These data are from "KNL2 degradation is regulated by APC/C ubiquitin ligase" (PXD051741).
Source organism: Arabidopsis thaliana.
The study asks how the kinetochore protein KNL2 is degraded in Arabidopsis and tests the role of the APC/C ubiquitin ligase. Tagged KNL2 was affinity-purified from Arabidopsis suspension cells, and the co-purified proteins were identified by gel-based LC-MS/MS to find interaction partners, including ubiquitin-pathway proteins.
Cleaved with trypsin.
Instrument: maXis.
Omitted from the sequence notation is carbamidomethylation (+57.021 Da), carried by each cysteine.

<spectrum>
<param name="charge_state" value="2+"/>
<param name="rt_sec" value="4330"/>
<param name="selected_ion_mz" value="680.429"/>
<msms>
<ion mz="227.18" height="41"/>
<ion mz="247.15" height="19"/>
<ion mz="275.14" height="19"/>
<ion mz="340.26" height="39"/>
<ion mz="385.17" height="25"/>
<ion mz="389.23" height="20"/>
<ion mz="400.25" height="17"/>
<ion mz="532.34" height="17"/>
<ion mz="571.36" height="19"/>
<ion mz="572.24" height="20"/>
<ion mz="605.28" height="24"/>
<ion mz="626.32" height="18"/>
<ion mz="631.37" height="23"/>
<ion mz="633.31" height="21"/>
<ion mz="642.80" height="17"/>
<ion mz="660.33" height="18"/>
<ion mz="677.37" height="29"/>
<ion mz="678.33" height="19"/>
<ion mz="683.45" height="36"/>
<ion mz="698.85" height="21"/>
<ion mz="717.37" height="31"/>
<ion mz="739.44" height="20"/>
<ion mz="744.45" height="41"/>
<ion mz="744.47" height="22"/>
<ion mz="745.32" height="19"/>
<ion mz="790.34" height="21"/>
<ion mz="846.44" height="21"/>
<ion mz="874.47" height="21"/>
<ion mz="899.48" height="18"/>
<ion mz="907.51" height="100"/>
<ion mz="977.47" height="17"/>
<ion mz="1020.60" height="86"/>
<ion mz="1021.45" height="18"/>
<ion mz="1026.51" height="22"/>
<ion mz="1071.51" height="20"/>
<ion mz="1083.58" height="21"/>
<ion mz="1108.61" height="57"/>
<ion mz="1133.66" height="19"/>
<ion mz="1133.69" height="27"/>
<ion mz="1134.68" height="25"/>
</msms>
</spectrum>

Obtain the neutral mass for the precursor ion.
1358.843 Da, which is the difference m/z − 1.00728 multiplied by 2.

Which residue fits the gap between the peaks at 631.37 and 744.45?
The match is leucine or isoleucine (L/I): gap 113.08, residue mass 113.08.

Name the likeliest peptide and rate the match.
{"LLLLYLELIEK": "secure"}

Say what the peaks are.
ion	m/z
b2	227.18
b3	340.26
y5	631.37
y6	744.45
y7	907.51
y8	1020.60
y9	1133.69

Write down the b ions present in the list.
b2 and b3.

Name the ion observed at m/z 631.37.
What appears at m/z 631.37 is y5, namely the last 5 residues (ELIEK), charge 1+.